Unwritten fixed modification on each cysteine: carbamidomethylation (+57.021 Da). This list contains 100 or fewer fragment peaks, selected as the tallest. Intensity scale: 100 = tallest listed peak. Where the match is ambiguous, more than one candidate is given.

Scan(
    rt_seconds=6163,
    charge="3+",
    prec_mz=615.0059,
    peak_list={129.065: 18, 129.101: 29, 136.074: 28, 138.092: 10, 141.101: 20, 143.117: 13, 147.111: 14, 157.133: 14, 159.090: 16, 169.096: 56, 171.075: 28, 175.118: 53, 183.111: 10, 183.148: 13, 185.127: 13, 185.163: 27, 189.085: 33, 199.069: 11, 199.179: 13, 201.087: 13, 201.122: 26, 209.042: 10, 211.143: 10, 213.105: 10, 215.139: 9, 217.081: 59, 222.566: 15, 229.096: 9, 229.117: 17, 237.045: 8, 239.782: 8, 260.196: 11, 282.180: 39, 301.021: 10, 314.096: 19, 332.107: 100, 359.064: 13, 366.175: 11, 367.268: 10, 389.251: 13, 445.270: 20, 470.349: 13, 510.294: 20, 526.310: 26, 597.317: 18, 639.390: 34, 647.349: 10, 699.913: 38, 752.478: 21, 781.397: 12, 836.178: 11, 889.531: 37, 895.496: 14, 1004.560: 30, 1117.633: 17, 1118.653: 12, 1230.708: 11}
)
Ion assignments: {"175.118": "y(1)", "389.251": "y(3)", "526.310": "y(4)", "639.390": "y(5)", "752.478": "y(6)", "889.531": "y(7)", "445.270": "y(7)²⁺", "1004.560": "y(8)", "1117.633": "y(9)", "1230.708": "y(10)", "699.913": "y(12)²⁺", "217.081": "b(2)", "332.107": "b(3)", "199.069": "b(2)-H2O", "314.096": "b(3)-H2O", "189.085": "a(2)", "141.101": "int. PA-CO", "157.133": "int. AL-CO", "169.096": "int. PA", "183.148": "int. LP-CO", "185.127": "int. AL", "201.122": "int. DL-CO", "211.143": "int. LP", "215.139": "int. TL", "229.117": "int. DL", "282.180": "int. LPA", "366.175": "int. IDH", "510.294": "int. PALID", "647.349": "int. PALIDH"}
Sequence: TDDLPALIDHILHTLR
Posterior probability: 0.99
Competing matches: none
Elemental formula: C82H135N23O25; Monoisotopic mass: 1841.9999 Da; Matched intensity: 66%; Stretches of unproven order: T1-D2, P5-A6, T14-L15

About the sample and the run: Sample source (organism): Nitrospira moscoviensis. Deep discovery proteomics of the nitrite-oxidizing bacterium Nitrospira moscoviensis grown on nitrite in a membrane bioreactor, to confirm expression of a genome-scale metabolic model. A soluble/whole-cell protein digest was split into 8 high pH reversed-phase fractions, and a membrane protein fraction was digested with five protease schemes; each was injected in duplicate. Sample conditions: run type: fraction series; strain: M-1; genome: NZ_CP011801.1; material: cells; medium: NOB mineral salts medium with nitrite; setting: membrane bioreactor, steady state; extract: soluble protein fraction, high pH reversed-phase fractionated; fraction: high pH fraction 6. Peptides were produced with trypsin as the protease. Tandem mass spectra were obtained on Q Exactive.